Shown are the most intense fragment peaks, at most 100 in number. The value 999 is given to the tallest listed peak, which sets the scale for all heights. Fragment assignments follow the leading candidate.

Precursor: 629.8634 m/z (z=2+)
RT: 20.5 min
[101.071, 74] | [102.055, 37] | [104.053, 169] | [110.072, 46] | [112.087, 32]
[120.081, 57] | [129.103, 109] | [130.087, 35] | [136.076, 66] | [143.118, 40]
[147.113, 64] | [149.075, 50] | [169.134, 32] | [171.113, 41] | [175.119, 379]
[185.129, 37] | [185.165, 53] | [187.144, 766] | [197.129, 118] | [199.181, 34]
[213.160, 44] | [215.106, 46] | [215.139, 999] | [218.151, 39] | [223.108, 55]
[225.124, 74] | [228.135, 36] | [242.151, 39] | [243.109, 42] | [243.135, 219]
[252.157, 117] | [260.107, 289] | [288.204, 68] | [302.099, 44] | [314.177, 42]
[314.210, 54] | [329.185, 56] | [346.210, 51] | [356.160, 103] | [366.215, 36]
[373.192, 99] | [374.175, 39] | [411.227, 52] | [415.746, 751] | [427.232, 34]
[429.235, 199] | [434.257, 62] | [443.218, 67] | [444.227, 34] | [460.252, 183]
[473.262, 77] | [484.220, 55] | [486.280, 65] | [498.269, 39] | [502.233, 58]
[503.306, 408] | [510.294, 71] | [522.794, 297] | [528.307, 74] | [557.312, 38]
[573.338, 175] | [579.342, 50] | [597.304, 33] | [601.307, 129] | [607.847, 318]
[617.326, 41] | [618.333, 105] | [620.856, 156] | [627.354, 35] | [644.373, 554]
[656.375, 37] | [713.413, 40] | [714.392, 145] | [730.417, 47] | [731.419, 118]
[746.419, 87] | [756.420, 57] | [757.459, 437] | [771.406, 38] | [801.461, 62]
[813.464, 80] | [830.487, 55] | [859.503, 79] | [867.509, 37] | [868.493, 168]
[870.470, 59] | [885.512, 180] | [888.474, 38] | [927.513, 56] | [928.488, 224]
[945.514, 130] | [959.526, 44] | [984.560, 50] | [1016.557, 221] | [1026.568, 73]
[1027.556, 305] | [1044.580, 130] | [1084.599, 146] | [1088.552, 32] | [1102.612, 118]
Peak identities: 112.087 [imm(R-17)], 175.119 [y1], 185.165 [internal IV-28], 187.144 [a2], 197.129 [b2-18], 213.160 [internal IV], 215.139 [b2], 314.210 [b3], 366.215 [y6^2], 411.227 [b4-18], 415.746 [y7^2], 429.235 [b4], 443.218 [internal DVLD], 473.262 [y8^2], 486.280 [y4-17], 503.306 [y4], 510.294 [b5-18], 522.794 [y9^2], 528.307 [b5], 579.342 [y10^2], 601.307 [y5-17], 618.333 [y5], 620.856 [prec-18^2], 713.413 [y6-18], 714.392 [y6-17], 731.419 [y6], 756.420 [b7], 813.464 [y7-17], 830.487 [y7], 927.513 [y8-18], 945.514 [y8], 1026.568 [y9-18], 1027.556 [y9-17], 1044.580 [y9], 1084.599 [b10]
Top hit: TIVDVLDATRR
Assignment confidence: probable, 90%
Other candidates: none in contention
Calculated monoisotopic mass: 1257.7041 Da | Intensity explained: 51% | Bonds covered: 8 of 10 | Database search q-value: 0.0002 | Source protein: Outer membrane protein TolC (tolC, Q9K2Y1) | Organism: Vibrio cholerae | Observed mass: 1257.712 Da

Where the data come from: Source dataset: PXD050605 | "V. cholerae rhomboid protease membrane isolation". The sample was obtained from Vibrio cholerae O1 biovar El Tor str. N16961. Experimental condition: strain: N16961; material: membrane fraction; fraction: gel band 10. Proteins were proteolysed with trypsin. The instrument was Orbitrap Fusion Lumos.